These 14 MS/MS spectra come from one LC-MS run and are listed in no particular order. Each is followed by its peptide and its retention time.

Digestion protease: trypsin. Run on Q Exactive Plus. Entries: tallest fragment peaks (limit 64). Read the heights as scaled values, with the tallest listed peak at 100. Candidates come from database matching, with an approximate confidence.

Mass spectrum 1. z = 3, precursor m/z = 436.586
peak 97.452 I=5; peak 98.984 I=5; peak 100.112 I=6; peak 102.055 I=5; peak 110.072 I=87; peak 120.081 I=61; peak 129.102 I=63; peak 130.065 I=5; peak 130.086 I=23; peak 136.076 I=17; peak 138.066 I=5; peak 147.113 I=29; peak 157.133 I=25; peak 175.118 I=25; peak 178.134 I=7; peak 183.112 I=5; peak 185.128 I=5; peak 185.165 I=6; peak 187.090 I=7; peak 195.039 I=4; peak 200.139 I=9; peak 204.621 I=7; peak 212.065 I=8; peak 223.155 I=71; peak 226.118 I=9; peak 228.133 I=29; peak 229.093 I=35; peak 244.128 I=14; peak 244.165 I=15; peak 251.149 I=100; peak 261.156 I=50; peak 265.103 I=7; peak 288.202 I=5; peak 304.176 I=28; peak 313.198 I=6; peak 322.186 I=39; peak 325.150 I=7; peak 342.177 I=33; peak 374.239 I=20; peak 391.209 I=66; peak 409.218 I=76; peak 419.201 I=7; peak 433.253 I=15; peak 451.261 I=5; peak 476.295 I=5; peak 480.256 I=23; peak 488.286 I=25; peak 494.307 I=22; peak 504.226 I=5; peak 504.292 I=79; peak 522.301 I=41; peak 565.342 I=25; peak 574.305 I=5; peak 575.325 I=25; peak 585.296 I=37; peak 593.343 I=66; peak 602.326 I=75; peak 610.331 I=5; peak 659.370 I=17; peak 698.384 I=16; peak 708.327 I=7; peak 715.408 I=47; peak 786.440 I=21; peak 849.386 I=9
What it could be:
  HIASIALNNLNK: very high
Fragment annotation: 147.113 is y1, 261.156 is y2, 374.239 is y3, 488.286 is y4, 602.326 is y5, 715.408 is y6, 786.440 is y7, 251.149 is b2, 322.186 is b3, 409.218 is b4, 522.301 is b5, 593.343 is b6, 129.102 is y1-H2O, 130.086 is y1-NH3, 244.128 is y2-NH3, 585.296 is y5-NH3, 698.384 is y6-NH3, 304.176 is b3-H2O, 391.209 is b4-H2O, 504.292 is b5-H2O, 575.325 is b6-H2O, 223.155 is a2, 494.307 is a5, 565.342 is a6, 157.133 is IA-CO internal, 185.128 is IA internal, 200.139 is LN-CO internal, 228.133 is LN internal, 229.093 is NN internal, 342.177 is LNN internal, 110.072 is imm(H)
Retention time: 72.8 min

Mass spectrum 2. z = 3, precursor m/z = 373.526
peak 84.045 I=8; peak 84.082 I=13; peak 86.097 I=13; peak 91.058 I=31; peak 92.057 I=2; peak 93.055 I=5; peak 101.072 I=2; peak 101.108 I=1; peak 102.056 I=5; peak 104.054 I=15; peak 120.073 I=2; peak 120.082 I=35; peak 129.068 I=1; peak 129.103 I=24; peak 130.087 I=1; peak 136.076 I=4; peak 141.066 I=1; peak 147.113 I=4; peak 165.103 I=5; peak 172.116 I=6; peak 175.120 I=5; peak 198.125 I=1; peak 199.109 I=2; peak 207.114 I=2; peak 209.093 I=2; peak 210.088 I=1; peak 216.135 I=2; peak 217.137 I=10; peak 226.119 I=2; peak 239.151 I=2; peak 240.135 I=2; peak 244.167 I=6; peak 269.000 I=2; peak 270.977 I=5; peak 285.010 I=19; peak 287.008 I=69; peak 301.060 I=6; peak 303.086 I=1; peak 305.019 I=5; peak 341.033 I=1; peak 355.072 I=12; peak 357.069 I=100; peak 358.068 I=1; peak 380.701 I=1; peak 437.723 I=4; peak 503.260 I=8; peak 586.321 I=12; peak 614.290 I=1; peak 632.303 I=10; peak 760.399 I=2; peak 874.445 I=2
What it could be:
  MINKEEAQR: very high
Fragment annotation: 175.120 is y1, 503.260 is y4, 632.303 is y5, 760.399 is y6, 380.701 is y6++, 874.445 is y7, 437.723 is y7++, 614.290 is y5-H2O, 217.137 is a2, 84.045 is imm(E-H2O), 84.082 is imm(K-NH3), 86.097 is imm(L/I), 101.072 is imm(Q), 101.108 is imm(K), 102.056 is imm(E), 104.054 is imm(M)
Retention time: 22.3 min

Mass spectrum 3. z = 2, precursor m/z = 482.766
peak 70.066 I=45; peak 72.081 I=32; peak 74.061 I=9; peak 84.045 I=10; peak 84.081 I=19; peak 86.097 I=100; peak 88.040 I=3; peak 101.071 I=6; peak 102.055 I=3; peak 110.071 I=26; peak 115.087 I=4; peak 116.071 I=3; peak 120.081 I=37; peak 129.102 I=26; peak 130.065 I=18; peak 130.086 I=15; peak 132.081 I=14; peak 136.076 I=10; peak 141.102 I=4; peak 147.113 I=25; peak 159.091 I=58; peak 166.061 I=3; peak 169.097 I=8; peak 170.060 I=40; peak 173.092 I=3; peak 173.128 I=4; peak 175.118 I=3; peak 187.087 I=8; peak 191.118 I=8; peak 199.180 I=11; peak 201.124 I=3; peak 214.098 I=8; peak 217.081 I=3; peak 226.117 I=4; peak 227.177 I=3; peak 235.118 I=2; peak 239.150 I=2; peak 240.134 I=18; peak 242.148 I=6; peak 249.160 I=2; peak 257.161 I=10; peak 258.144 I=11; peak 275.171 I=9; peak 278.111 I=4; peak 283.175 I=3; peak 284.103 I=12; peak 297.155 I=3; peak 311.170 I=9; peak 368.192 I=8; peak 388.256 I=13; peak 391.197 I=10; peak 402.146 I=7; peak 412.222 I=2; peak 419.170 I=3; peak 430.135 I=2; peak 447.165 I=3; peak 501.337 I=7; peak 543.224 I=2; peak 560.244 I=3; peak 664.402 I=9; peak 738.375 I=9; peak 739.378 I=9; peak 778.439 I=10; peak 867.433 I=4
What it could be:
  WNYLLQK: very high
Fragment annotation: 147.113 is y1, 275.171 is y2, 388.256 is y3, 501.337 is y4, 664.402 is y5, 778.439 is y6, 129.102 is y1-H2O, 130.086 is y1-NH3, 257.161 is y2-H2O, 258.144 is y2-NH3, 284.103 is b2-NH3, 447.165 is b3-NH3, 560.244 is b4-NH3, 391.197 is NYL internal, 84.045 is imm(Q-NH3), 84.081 is imm(K-NH3), 86.097 is imm(L/I), 101.071 is imm(Q), 136.076 is imm(Y), 159.091 is imm(W)
Retention time: 89.0 min

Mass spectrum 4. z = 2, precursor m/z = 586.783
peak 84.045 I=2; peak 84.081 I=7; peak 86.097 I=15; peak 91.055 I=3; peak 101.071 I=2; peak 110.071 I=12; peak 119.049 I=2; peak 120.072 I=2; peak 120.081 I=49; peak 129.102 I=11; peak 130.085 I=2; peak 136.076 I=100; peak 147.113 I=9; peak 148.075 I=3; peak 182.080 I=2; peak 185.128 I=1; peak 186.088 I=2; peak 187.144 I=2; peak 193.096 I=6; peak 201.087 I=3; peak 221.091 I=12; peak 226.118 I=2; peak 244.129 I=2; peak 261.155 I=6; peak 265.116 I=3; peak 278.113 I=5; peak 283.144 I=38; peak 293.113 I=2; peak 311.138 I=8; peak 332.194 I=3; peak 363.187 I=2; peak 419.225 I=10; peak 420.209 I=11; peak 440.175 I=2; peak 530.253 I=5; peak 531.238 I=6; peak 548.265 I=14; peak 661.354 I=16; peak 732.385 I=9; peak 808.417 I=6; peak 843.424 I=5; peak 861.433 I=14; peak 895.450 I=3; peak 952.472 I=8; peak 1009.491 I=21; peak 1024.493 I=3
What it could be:
  YGGSFLQGSEK: very high
Fragment annotation: 147.113 is y1, 363.187 is y3, 420.209 is y4, 548.265 is y5, 661.354 is y6, 808.417 is y7, 895.450 is y8, 952.472 is y9, 1009.491 is y10, 221.091 is b2, 278.113 is b3, 129.102 is y1-H2O, 130.085 is y1-NH3, 530.253 is y5-H2O, 531.238 is y5-NH3, 193.096 is a2, 186.088 is QG internal, 84.045 is imm(E-H2O), 84.081 is imm(K-NH3), 86.097 is imm(L/I), 101.071 is imm(Q), 120.081 is imm(F), 136.076 is imm(Y)
Retention time: 63.0 min

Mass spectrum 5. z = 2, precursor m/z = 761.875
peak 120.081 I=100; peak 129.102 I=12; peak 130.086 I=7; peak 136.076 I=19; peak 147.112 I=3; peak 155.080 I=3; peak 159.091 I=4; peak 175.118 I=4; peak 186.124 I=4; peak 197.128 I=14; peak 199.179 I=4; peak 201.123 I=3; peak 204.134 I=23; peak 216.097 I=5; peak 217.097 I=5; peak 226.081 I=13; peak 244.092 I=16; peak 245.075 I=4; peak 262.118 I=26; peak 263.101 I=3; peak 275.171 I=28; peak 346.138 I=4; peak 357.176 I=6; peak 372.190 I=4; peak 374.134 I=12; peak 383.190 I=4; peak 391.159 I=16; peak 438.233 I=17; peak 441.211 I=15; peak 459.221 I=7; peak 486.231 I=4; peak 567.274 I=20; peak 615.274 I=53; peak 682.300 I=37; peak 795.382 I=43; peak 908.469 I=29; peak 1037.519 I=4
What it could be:
  (-17.03)-QIFNELLDEYAGK: very high
Fragment annotation: 147.112 is y1, 204.134 is y2, 275.171 is y3, 438.233 is y4, 567.274 is y5, 682.300 is y6, 795.382 is y7, 908.469 is y8, 1037.519 is y9, 372.190 is b3, 486.231 is b4, 615.274 is b5, 129.102 is y1-H2O, 130.086 is y1-NH3, 186.124 is y2-H2O, 197.128 is a2, 216.097 is NE-CO internal, 226.081 is NE-H2O internal, 244.092 is NE internal, 245.075 is DE internal, 262.118 is FN internal, 357.176 is NEL internal, 391.159 is FNE internal, 120.081 is imm(F), 136.076 is imm(Y)
Retention time: 161.6 min

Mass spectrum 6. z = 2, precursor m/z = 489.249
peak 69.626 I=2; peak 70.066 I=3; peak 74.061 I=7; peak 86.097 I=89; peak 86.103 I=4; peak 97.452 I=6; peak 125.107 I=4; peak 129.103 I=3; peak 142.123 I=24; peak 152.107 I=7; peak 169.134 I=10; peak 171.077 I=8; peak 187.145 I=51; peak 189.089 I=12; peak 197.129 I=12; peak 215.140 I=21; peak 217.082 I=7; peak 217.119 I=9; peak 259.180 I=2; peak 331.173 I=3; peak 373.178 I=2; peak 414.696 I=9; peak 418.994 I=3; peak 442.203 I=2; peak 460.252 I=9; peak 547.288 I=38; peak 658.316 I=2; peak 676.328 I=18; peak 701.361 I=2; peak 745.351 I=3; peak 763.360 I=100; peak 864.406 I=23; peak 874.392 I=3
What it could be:
  LTSEEATAR: very high
Fragment annotation: 547.288 is y5, 676.328 is y6, 763.360 is y7, 864.406 is y8, 215.140 is b2, 658.316 is y6-H2O, 745.351 is y7-H2O, 373.178 is y7-H2O++, 197.129 is b2-H2O, 187.145 is a2, 171.077 is TS-H2O internal, 189.089 is TS internal, 217.082 is SE internal, 74.061 is imm(T), 86.097 is imm(L/I)
Retention time: 22.3 min

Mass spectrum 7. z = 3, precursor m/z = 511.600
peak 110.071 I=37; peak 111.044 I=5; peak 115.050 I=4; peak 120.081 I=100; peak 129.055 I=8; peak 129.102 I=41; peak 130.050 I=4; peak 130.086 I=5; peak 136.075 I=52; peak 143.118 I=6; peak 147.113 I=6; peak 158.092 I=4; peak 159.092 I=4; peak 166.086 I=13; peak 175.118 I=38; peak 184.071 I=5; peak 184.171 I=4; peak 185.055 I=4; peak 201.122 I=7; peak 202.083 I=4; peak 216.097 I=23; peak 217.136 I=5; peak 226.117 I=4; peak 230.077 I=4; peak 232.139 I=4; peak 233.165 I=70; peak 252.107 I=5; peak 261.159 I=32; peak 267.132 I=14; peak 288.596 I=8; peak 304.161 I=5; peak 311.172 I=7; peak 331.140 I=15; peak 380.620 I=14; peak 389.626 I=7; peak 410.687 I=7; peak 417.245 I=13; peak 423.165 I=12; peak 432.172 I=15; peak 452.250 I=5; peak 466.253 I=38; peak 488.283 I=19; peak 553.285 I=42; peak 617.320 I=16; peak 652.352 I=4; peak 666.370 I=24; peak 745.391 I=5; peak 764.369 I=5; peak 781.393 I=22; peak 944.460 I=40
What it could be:
  LFLSQYDISPHGR: very high
Fragment annotation: 175.118 is y1, 232.139 is y2, 466.253 is y4, 553.285 is y5, 666.370 is y6, 781.393 is y7, 944.460 is y8, 261.159 is b2, 158.092 is y1-NH3, 764.369 is y7-NH3, 233.165 is a2, 201.122 is LS internal, 216.097 is SQ internal, 110.071 is imm(H), 120.081 is imm(F), 136.075 is imm(Y)
Retention time: 98.4 min

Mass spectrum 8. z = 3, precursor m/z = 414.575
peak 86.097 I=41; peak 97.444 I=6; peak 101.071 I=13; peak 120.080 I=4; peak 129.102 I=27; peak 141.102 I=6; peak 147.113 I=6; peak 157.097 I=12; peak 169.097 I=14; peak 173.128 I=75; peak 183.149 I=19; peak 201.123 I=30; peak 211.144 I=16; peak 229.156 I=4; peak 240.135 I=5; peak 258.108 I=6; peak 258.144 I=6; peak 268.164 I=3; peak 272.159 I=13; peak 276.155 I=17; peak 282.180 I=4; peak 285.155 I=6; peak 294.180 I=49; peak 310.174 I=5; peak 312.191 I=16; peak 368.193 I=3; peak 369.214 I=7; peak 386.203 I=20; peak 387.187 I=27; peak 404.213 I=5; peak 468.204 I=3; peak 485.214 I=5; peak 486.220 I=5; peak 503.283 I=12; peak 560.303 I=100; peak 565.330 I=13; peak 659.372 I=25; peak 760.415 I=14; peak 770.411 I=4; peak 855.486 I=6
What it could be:
  SLAPLTVGVQEK: very high
Fragment annotation: 147.113 is y1, 276.155 is y2, 404.213 is y3, 503.283 is y4, 560.303 is y5, 659.372 is y6, 760.415 is y7, 201.123 is b2, 272.159 is b3, 369.214 is b4, 129.102 is y1-H2O, 258.144 is y2-H2O, 386.203 is y3-H2O, 387.187 is y3-NH3, 855.486 is y8-H2O, 565.330 is b6-H2O, 173.128 is a2, 141.102 is AP-CO internal, 157.097 is VG internal, 169.097 is AP internal, 183.149 is PL-CO internal, 211.144 is PL internal, 258.108 is QE internal, 282.180 is LAP internal, 285.155 is GVQ internal, 294.180 is PLT-H2O internal, 312.191 is PLT internal, 86.097 is imm(L/I), 101.071 is imm(Q)
Retention time: 84.1 min

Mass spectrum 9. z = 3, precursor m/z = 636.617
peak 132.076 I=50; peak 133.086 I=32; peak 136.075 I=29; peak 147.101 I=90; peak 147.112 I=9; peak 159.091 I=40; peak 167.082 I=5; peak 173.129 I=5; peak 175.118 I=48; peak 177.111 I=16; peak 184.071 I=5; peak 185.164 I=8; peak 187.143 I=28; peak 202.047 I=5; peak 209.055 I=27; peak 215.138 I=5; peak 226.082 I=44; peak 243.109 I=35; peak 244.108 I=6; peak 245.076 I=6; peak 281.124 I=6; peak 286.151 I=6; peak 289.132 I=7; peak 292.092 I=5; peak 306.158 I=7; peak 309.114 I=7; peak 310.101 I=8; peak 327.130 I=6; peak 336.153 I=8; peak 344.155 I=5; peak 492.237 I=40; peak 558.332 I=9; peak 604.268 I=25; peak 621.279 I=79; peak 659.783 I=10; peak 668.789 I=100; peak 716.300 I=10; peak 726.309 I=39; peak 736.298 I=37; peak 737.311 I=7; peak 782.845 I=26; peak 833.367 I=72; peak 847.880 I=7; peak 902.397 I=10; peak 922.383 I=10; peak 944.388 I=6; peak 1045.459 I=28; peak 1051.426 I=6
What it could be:
  NQTLDEREWDEWMR: very high
Fragment annotation: 175.118 is y1, 306.158 is y2, 492.237 is y3, 621.279 is y4, 736.298 is y5, 922.383 is y6, 1051.426 is y7, 604.268 is y8++, 668.789 is y9++, 726.309 is y10++, 782.845 is y11++, 833.367 is y12++, 243.109 is b2, 344.155 is b3, 289.132 is y2-NH3, 659.783 is y9-H2O++, 226.082 is b2-NH3, 327.130 is b3-NH3, 187.143 is TL-CO internal, 215.138 is TL internal, 245.076 is DE internal, 286.151 is ER internal, 159.091 is imm(W)
Retention time: 116.2 min

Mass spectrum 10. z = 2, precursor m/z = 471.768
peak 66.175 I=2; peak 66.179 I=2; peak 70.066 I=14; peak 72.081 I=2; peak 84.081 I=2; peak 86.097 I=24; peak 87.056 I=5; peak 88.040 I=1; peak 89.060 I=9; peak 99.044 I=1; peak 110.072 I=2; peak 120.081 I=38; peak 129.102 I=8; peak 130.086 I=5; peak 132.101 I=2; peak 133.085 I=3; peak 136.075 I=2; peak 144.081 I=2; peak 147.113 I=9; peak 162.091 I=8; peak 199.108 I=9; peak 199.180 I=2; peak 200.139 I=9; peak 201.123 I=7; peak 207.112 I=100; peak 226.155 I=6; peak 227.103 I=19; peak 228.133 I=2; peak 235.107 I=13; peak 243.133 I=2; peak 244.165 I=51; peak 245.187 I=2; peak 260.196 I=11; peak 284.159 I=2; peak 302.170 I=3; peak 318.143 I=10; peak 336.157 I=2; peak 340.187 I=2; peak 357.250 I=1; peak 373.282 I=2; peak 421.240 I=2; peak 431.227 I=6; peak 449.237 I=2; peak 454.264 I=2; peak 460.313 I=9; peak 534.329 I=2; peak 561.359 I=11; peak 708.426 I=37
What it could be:
  SFFTSLLK: very high
Fragment annotation: 147.113 is y1, 260.196 is y2, 373.282 is y3, 460.313 is y4, 561.359 is y5, 708.426 is y6, 235.107 is b2, 129.102 is y1-H2O, 130.086 is y1-NH3, 207.112 is a2, 201.123 is SL internal, 284.159 is TSL-H2O internal, 302.170 is TSL internal, 318.143 is FTS-H2O internal, 336.157 is FTS internal, 449.237 is FTSL internal, 84.081 is imm(K-NH3), 86.097 is imm(L/I), 120.081 is imm(F)
Retention time: 137.2 min

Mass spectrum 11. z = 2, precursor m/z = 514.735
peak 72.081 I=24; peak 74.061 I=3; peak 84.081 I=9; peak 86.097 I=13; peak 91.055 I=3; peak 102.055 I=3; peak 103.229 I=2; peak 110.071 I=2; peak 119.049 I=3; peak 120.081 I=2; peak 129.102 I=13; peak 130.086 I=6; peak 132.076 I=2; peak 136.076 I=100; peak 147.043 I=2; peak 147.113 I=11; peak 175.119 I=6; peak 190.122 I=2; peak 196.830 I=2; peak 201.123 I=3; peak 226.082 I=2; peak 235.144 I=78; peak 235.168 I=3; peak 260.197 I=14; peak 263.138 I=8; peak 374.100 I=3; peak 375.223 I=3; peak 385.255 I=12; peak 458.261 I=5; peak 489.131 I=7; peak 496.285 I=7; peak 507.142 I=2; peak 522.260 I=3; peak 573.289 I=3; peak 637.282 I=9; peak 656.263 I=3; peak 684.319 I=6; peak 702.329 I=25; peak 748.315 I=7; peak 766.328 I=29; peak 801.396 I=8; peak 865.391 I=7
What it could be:
  YVEDM(+15.99)DLK: very high
Fragment annotation: 147.113 is y1, 260.197 is y2, 375.223 is y3, 522.260 is y4, 637.282 is y5, 766.328 is y6, 865.391 is y7, 263.138 is b2, 129.102 is y1-H2O, 130.086 is y1-NH3, 458.261 is y4-CH4SO, 573.289 is y5-CH4SO, 702.329 is y6-CH4SO, 748.315 is y6-H2O, 801.396 is y7-CH4SO, 235.144 is a2, 507.142 is EDM(+15.99)D internal, 72.081 is imm(V), 84.081 is imm(K-NH3), 86.097 is imm(L/I), 102.055 is imm(E), 136.076 is imm(Y)
Retention time: 39.3 min

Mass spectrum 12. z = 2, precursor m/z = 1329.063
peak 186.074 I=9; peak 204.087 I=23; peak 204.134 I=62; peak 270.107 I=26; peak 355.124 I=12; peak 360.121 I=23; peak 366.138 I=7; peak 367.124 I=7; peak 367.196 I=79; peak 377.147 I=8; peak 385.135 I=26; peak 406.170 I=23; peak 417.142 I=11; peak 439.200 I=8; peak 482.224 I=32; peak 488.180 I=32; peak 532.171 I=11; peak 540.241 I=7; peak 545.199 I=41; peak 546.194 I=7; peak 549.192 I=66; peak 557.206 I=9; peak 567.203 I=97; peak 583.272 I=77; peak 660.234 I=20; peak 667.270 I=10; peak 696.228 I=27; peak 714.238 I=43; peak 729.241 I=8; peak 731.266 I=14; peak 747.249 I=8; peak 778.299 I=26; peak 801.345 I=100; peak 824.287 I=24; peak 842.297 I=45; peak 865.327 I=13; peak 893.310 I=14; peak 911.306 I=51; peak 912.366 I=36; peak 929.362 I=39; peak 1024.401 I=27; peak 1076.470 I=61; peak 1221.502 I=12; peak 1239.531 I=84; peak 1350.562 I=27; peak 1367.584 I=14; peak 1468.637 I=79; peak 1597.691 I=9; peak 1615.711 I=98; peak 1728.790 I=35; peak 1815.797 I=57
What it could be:
  (-17.03)-QADGPDM(+15.99)QSLFTQYFQSMTDYGK: very high
Fragment annotation: 204.134 is y2, 367.196 is y3, 482.224 is y4, 583.272 is y5, 801.345 is y7, 1076.470 is y9, 1239.531 is y10, 1367.584 is y11, 1468.637 is y12, 1615.711 is y13, 1728.790 is y14, 355.124 is b4, 567.203 is b6, 714.238 is b7, 842.297 is b8, 912.366 is y8-NH3, 1350.562 is y11-NH3, 1597.691 is y13-H2O, 549.192 is b6-H2O, 696.228 is b7-H2O, 778.299 is b8-CH4SO, 824.287 is b8-H2O, 865.327 is b9-CH4SO, 1024.401 is b10-H2O, 270.107 is a3, 360.121 is PDM(+15.99) internal, 385.135 is DGPD internal, 417.142 is GPDM(+15.99) internal, 439.200 is QYF internal, 488.180 is PDM(+15.99)Q internal, 540.241 is FTQY internal
Retention time: 160.6 min

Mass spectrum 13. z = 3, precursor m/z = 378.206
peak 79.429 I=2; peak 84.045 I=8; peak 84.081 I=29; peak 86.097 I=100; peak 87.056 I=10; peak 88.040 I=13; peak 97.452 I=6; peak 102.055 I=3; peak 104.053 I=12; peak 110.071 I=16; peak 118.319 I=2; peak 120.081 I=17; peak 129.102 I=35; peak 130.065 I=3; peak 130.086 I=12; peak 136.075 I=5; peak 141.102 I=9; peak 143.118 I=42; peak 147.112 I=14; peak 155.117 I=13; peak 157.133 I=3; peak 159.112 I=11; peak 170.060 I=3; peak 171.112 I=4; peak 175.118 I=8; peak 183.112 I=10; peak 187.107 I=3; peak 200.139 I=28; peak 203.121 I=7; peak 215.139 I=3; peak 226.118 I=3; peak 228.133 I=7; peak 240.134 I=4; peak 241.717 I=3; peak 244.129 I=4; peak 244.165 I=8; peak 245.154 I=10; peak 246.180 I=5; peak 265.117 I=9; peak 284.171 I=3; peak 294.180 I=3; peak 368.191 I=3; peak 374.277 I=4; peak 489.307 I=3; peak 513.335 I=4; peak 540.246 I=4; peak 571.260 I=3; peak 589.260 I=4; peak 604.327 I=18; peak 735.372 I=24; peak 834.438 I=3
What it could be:
  NLAVMDDKVK: very high
Fragment annotation: 147.112 is y1, 246.180 is y2, 374.277 is y3, 489.307 is y4, 245.154 is y4++, 604.327 is y5, 735.372 is y6, 368.191 is y6++, 834.438 is y7, 228.133 is b2, 129.102 is y1-H2O, 130.086 is y1-NH3, 87.056 is a1, 200.139 is a2, 143.118 is AV-CO internal, 171.112 is AV internal, 244.129 is DK internal, 84.081 is imm(K-NH3), 86.097 is imm(L/I), 88.040 is imm(D), 104.053 is imm(M)
Retention time: 53.6 min

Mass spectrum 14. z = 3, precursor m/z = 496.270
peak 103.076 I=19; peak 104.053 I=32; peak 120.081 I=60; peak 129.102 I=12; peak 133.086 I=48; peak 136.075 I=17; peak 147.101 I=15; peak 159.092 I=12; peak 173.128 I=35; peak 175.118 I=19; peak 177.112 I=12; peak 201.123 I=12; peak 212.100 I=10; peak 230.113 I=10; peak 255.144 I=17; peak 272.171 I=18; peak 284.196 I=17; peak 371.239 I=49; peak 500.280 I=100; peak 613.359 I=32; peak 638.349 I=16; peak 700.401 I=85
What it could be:
  GATALELMSIEVPR: very high
Fragment annotation: 175.118 is y1, 272.171 is y2, 371.239 is y3, 500.280 is y4, 613.359 is y5, 700.401 is y6, 230.113 is b3, 255.144 is y2-NH3, 212.100 is b3-H2O, 638.349 is b7-H2O, 173.128 is SI-CO internal, 201.123 is SI internal, 104.053 is imm(M)
Retention time: 138.3 min